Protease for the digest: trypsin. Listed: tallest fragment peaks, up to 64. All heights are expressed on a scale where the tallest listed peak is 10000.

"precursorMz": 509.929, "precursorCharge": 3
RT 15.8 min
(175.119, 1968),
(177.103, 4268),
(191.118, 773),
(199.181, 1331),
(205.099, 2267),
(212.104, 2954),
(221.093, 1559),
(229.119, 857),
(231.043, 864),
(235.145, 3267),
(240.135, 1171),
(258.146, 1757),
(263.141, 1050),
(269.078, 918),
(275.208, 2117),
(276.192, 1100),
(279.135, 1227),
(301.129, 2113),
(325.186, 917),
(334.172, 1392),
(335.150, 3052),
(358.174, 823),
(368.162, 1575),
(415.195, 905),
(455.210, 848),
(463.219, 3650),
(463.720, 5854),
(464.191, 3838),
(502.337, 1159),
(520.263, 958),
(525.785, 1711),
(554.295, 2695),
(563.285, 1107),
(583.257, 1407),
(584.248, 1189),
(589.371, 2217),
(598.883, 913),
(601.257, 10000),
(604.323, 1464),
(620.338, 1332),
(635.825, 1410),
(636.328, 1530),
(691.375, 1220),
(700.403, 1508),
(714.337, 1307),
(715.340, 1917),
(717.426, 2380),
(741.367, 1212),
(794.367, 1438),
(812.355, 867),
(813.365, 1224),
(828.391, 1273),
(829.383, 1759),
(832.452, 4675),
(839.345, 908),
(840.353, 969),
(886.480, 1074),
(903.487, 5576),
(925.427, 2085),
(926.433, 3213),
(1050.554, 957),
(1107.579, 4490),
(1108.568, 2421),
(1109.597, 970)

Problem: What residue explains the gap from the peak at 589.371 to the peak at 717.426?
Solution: Delta = 128.055; match: glutamine (Q) (residue mass 128.059).

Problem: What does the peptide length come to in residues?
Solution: 14 residues long.

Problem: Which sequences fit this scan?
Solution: SAVYGFADQSNLKK (90%)

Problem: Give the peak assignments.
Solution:
- 240.135: b3-H2O
- 258.146: b3
- 275.208: y2
- 368.162: int. YGF
- 502.337: y4
- 525.785: y9 2+
- 554.295: y10 2+
- 589.371: y5
- 635.825: y11 2+
- 636.328: y11 2+ iso1
- 700.403: y6-NH3
- 717.426: y6
- 832.452: y7
- 903.487: y8
- 1050.554: y9
- 1107.579: y10

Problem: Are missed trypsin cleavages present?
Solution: Missed cleavage count: 1; located after K13.

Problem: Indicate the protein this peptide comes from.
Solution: Saccharopine dehydrogenase-like oxidoreductase (SCCPDH, M3YWJ7, Mustela putorius), residues 199 to 212 (not unique: other genes encoding it, 1).

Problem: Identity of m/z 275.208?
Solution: m/z 275.208 is y2: the last 2 residues (KK), charge 1+.

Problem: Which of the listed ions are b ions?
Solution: b3.